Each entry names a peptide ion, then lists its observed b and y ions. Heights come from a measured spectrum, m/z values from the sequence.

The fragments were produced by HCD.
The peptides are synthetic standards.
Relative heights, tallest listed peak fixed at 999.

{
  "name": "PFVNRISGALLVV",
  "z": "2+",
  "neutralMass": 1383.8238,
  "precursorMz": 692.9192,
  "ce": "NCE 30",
  "peak_mz": [118.086, 217.155, 245.128, 330.239, 344.197, 407.732, 436.243, 471.761, 528.303, 584.846, 614.341, 634.380, 727.425, 814.457, 871.478, 942.516, 1041.641, 1055.600, 1140.710, 1168.684, 1267.752, 1287.778],
  "intensity": [20, 200, 70, 10, 30, 10, 30, 549, 999, 390, 50, 40, 40, 30, 20, 260, 20, 529, 100, 460, 20, 20],
  "annotation": ["y1", "y2", "b2", "y3", "b3", "b7++", "b8++", "b9++", "b10++", "b11++", "b5", "b12++", "b6", "b7", "b8", "b9", "y10", "b10", "y11", "b11", "b12", "y12"]
}

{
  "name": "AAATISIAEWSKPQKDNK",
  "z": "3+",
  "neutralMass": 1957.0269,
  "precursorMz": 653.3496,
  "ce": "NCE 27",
  "peak_mz": [143.081, 147.113, 214.119, 261.156, 315.166, 376.183, 428.250, 429.246, 504.278, 515.282, 565.801, 630.323, 665.841, 722.383, 729.389, 765.899, 822.441, 849.446, 857.484, 872.965, 908.484, 944.002, 944.516, 1130.595, 1259.638, 1330.675],
  "intensity": [280, 40, 110, 100, 130, 20, 30, 20, 10, 10, 40, 70, 240, 210, 130, 999, 549, 30, 20, 490, 659, 60, 100, 30, 20, 20],
  "annotation": ["b2", "y1", "b3", "y2", "b4", "y3", "b5", "y7++", "y4", "b6", "y9++", "y10++", "y11++", "y12++", "y6", "y13++", "y14++", "b16++", "y7", "y15++", "y16++", "y17++", "y8", "y9", "y10", "y11"]
}

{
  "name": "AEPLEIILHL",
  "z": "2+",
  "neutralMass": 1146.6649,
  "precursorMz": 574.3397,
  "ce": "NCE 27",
  "peak_mz": [201.087, 269.161, 382.245, 474.300, 495.329, 608.413, 737.456, 850.540, 947.592],
  "intensity": [80, 30, 20, 999, 30, 40, 100, 40, 190],
  "annotation": ["b2", "y2", "y3", "y8++", "y4", "y5", "y6", "y7", "y8"]
}

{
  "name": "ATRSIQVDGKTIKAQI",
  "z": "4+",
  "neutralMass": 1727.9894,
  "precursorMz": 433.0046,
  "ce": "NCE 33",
  "peak_mz": [132.102, 165.100, 173.092, 208.616, 260.160, 265.158, 329.193, 331.198, 401.263, 416.225, 429.774, 459.293, 466.940, 487.287, 490.619, 519.642, 529.309, 536.822, 553.325, 572.377, 579.317, 600.851, 635.859, 657.368, 673.424, 699.907, 858.541, 973.568],
  "intensity": [519, 30, 180, 50, 190, 80, 380, 90, 90, 719, 380, 529, 70, 549, 30, 50, 999, 360, 240, 290, 70, 100, 40, 659, 529, 40, 60, 100],
  "annotation": ["y1", "b3++", "b2", "b4++", "y2", "b5++", "b3", "y3", "y7++", "b4", "y8++", "y4", "b13+++", "y9++", "b14+++", "y14+++", "b5", "y10++", "y15+++", "y5", "b11++", "y11++", "b12++", "b6", "y6", "b13++", "y8", "y9"]
}

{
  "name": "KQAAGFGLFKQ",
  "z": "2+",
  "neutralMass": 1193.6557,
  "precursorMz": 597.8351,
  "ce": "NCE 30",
  "peak_mz": [147.076, 257.161, 275.171, 328.198, 399.235, 422.240, 456.257, 535.324, 592.345, 603.325, 660.346, 739.414, 773.430, 796.435, 867.472, 920.499, 938.509, 1048.594, 1066.568],
  "intensity": [930, 241, 999, 172, 138, 310, 69, 34, 172, 138, 103, 69, 482, 172, 207, 723, 551, 241, 241],
  "annotation": ["y1", "b2", "y2", "b3", "b4", "y3", "b5", "y4", "y5", "b6", "b7", "y6", "b8", "y7", "y8", "b9", "y9", "b10", "y10"]
}

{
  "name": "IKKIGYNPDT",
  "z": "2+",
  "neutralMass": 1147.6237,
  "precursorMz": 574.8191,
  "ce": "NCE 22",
  "peak_mz": [120.066, 242.186, 332.145, 370.281, 409.250, 446.188, 457.777, 483.365, 515.290, 518.277, 540.387, 609.251, 666.273, 703.450, 779.357, 817.493, 907.452, 1035.547],
  "intensity": [40, 140, 280, 50, 10, 110, 30, 110, 999, 150, 20, 20, 50, 120, 80, 260, 360, 40],
  "annotation": ["y1", "b2", "y3", "b3", "b7++", "y4", "b8++", "b4", "b9++", "y9++", "b5", "y5", "y6", "b6", "y7", "b7", "y8", "y9"]
}

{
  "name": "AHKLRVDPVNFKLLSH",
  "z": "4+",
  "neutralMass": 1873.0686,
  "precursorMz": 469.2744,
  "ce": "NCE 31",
  "peak_mz": [156.077, 209.103, 243.109, 299.190, 306.515, 356.193, 372.724, 410.743, 429.745, 459.269, 469.277, 506.968, 508.804, 527.806, 555.998, 565.825, 573.674, 597.372, 639.359, 703.407, 744.440, 820.479, 858.483],
  "intensity": [310, 80, 130, 20, 20, 60, 20, 220, 20, 70, 999, 20, 90, 60, 30, 190, 20, 50, 60, 10, 20, 20, 20],
  "annotation": ["y1", "b2", "y2", "y5++", "b8+++", "y3", "y6++", "b7++", "y7++", "b8++", "y4", "b13+++", "b9++", "y9++", "y14+++", "b10++", "b15+++", "y5", "b11++", "b12++", "y6", "b7", "y7"]
}

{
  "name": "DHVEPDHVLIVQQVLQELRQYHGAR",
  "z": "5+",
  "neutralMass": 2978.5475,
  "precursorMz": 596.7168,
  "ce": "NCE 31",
  "peak_mz": [175.119, 220.622, 253.093, 303.178, 352.162, 415.675, 440.236, 444.233, 457.581, 461.574, 465.209, 481.204, 490.604, 500.775, 521.751, 565.297, 578.293, 603.300, 608.999, 627.828, 629.326, 685.868, 691.857, 693.284, 698.372, 735.402, 755.886, 799.432, 805.420, 830.343, 847.447, 863.461, 912.995, 929.411, 969.537, 1042.495, 1155.579, 1254.648],
  "intensity": [70, 30, 190, 40, 80, 220, 30, 30, 90, 40, 240, 60, 30, 120, 460, 170, 539, 10, 20, 260, 639, 999, 140, 50, 10, 410, 90, 250, 30, 40, 30, 110, 90, 30, 20, 40, 50, 30],
  "annotation": ["y1", "y4++", "b2", "y3", "b3", "b7++", "y4", "y7++", "y11+++", "b12+++", "b8++", "b4", "y12+++", "y8++", "b9++", "y9++", "b10++", "y5", "y15+++", "b11++", "y10++", "y11++", "b12++", "b6", "b18+++", "y12++", "b13++", "y13++", "b14++", "b7", "b21+++", "y14++", "y15++", "b8", "y16++", "b9", "b10", "b11"]
}

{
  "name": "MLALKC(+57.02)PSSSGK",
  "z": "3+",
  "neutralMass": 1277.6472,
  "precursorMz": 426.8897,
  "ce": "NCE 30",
  "peak_mz": [147.113, 204.134, 245.132, 281.645, 291.166, 316.169, 361.661, 378.198, 425.708, 465.230, 482.250, 517.769, 562.283, 574.311, 722.314, 850.409, 963.493, 988.495, 1034.530],
  "intensity": [270, 140, 220, 70, 100, 60, 20, 150, 569, 140, 290, 659, 999, 420, 859, 450, 100, 20, 20],
  "annotation": ["y1", "y2", "b2", "y6++", "y3", "b3", "y7++", "y4", "y8++", "y5", "y9++", "y10++", "y6", "y11++", "y7", "y8", "y9", "b9", "y10"]
}

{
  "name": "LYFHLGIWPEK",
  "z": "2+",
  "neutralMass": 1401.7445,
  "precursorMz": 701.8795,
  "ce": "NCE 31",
  "peak_mz": [147.113, 276.155, 277.155, 373.208, 424.223, 490.272, 515.779, 559.287, 561.282, 563.806, 564.305, 645.338, 672.372, 674.366, 729.393, 731.388, 842.477, 844.472, 979.536, 1030.551, 1126.604, 1127.604, 1256.646, 1289.668],
  "intensity": [320, 100, 290, 999, 60, 380, 20, 310, 240, 290, 70, 190, 30, 180, 480, 340, 420, 380, 320, 210, 250, 70, 60, 50],
  "annotation": ["y1", "y2", "b2", "y3", "b3", "y8++", "b8++", "y4", "b4", "y9++", "b9++", "y10++", "y5", "b5", "y6", "b6", "y7", "b7", "y8", "b8", "y9", "b9", "b10", "y10"]
}

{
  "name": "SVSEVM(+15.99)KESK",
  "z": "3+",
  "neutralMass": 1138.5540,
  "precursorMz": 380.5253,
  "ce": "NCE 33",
  "peak_mz": [147.113, 187.108, 234.145, 319.663, 363.187, 369.197, 433.718, 477.234, 491.282, 638.318, 649.286, 737.386, 866.429],
  "intensity": [999, 500, 705, 162, 441, 294, 73, 397, 514, 676, 147, 632, 44],
  "annotation": ["y1", "b2", "y2", "y5++", "y3", "y6++", "y7++", "y8++", "y4", "y5", "b6", "y6", "y7"]
}